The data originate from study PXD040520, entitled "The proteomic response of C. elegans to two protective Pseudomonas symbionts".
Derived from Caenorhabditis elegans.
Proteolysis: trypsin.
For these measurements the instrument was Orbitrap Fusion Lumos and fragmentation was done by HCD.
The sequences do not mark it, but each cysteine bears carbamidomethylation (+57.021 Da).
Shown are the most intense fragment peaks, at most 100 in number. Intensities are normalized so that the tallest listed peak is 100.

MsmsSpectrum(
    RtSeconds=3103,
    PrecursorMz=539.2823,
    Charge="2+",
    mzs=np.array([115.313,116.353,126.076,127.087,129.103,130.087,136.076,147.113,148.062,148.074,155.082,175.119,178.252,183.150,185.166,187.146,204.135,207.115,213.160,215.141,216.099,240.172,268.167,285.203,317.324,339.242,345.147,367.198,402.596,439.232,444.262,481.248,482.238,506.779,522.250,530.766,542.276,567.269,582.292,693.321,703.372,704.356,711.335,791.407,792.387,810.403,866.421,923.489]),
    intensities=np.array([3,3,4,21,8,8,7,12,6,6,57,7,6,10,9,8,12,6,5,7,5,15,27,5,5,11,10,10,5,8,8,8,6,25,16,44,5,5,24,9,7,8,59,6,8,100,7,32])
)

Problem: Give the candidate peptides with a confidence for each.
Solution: GPIVETNYGK
Est. probability: 99%

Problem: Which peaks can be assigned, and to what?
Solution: 127.087 a2, 129.103 y1-H2O, 130.087 y1-NH3, 136.076 imm(Y), 147.113 y1, 155.082 b2, 185.166 int. IV-CO, 204.135 y2, 213.160 int. IV, 216.099 int. TN, 240.172 a3, 268.167 b3, 367.198 y3, 481.248 y4, 530.766 p-NH3 2+, 582.292 y5, 693.321 y6-H2O, 711.335 y6, 792.387 y7-H2O, 810.403 y7, 923.489 y8

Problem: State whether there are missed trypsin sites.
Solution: None were missed.

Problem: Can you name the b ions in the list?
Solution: b2 and b3.

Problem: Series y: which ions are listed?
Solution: y1, y2, y3, y4, y5, y6, y7 and y8.